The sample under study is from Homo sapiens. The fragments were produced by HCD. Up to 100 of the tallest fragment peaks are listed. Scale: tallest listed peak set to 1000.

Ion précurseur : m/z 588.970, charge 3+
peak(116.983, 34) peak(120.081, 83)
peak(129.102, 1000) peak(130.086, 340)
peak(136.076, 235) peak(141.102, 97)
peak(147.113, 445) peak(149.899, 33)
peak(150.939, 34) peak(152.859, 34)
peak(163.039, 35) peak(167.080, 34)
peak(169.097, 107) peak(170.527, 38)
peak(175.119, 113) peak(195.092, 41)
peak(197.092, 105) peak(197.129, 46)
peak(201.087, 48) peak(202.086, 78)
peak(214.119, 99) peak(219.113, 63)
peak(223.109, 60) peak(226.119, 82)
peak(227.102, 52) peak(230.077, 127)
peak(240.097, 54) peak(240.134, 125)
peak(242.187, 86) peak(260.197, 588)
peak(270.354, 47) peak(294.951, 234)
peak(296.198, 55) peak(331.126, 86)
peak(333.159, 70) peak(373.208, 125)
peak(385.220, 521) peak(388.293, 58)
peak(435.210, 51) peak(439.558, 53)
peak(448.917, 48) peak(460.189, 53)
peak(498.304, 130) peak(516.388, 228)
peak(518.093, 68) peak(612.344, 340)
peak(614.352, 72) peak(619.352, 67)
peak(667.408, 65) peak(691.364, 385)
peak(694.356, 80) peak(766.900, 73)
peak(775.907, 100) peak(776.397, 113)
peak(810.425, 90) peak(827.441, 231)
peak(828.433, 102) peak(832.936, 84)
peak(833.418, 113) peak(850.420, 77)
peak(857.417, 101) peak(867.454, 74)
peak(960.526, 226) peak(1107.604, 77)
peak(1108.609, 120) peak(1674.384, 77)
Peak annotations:
ion	m/z
y1	147.113
y2	260.197
y3	388.293
y4	516.388
y9	1107.604
y13 2+	775.907
y14 2+	832.936
b2	214.119
y1-H2O	129.102
y1-NH3	130.086
y2-H2O	242.187
y13-H2O 2+	766.900
b2-NH3	197.092
b8-H2O	857.417
imm. F	120.081
y9 13C	1108.609
Sequence: VNDAEKFAEEDKKLK picked at isotope +1
Confidence: low
Not ruled out: VN(deam)DAEKFAEEDKKLK (low)
The extra dalton could be deamidation or an isotope peak.
Precursor neutral mass: 1763.888 Da (M+1 peak)